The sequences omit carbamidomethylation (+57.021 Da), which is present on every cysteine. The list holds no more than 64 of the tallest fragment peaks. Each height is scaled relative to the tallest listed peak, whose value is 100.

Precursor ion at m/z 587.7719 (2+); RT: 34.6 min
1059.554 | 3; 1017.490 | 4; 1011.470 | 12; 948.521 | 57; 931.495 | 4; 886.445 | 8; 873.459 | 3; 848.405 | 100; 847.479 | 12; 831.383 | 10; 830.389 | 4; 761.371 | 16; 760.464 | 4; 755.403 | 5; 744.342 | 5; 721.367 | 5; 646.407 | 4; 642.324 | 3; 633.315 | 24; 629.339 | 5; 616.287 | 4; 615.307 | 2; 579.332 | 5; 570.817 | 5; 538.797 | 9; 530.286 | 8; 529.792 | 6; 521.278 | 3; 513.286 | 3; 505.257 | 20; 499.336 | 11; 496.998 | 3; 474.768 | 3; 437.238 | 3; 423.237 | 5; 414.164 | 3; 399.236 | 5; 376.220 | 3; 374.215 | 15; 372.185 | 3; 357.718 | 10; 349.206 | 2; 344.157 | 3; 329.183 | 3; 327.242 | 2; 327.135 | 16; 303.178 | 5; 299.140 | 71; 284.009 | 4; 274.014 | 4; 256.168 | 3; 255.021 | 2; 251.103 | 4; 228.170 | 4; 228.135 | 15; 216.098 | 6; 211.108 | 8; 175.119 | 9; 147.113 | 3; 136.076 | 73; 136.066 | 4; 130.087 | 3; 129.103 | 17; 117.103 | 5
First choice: YYSQQMAQR, 99%
Precursor error: +4.7 ppm
Share of listed intensity explained: 58%
Bond coverage: 8 of 8
Source protein: Guanylate-binding protein 6 (GBP6, Q6ZN66)
Species: Homo sapiens
Order not fixed by the main ion series: none
Peaks accounted for: Imm-Y 136.076; y1 175.119; internal SQ 216.098; internal YS 251.103; a2 299.140; y2 303.178; b2 327.135; internal SQQ 344.157; y3 374.215; b3 414.164; y4 505.257; y5-17 616.287; y5 633.315; y6-17 744.342; y6 761.371; y7-18 830.389; y7-17 831.383; y7 848.405; y8 1011.470

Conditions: Taxon: Homo sapiens. Fragmentation technique: HCD.